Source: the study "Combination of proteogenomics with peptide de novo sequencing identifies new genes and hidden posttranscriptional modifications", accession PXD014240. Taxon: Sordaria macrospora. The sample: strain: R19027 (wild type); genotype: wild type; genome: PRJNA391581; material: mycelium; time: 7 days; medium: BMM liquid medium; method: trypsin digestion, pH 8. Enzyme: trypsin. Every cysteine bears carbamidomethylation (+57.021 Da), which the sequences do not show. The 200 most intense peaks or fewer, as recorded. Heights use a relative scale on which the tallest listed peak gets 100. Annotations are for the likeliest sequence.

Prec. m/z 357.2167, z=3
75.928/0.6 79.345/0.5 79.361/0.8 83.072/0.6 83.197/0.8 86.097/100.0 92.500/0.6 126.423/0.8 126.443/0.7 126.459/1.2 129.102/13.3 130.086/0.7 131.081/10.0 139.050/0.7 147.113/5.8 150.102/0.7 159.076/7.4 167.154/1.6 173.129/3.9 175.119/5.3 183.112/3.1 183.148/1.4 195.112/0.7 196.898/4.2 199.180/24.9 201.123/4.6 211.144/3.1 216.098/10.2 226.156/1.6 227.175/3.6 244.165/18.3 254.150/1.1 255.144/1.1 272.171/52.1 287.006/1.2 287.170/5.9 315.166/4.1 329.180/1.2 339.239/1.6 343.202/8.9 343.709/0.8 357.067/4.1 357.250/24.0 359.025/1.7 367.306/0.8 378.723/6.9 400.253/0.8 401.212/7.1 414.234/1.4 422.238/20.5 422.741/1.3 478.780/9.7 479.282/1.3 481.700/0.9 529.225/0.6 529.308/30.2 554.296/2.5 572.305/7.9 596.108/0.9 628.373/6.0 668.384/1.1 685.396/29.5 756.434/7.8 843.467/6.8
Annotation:
86.097,imm(L/I)
131.081,SA-CO internal
159.076,SA internal
173.129,LS-CO internal
175.119,y1
183.112,LS-H2O internal
199.180,a2
201.123,LS internal
216.098,SAG internal
227.175,b2
255.144,y2-NH3
272.171,y2
315.166,SAGV internal
329.180,LSAG internal
343.202,y6++
378.723,y7++
401.212,y3
414.234,GVKE internal
422.238,y8++
422.741,y8++ M+1
478.780,y9++
479.282,y9++ M+1
529.308,y4
628.373,y5
685.396,y6
756.434,y7
843.467,y8
Plausible peptides: {"LLSAGVKEPR": "confident, 99%"}
Precursor mass error: -0.8 ppm
Matched intensity: 76%
Backbone bonds with an ion: 9 of 9
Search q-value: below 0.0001
Residues the ladder does not order: none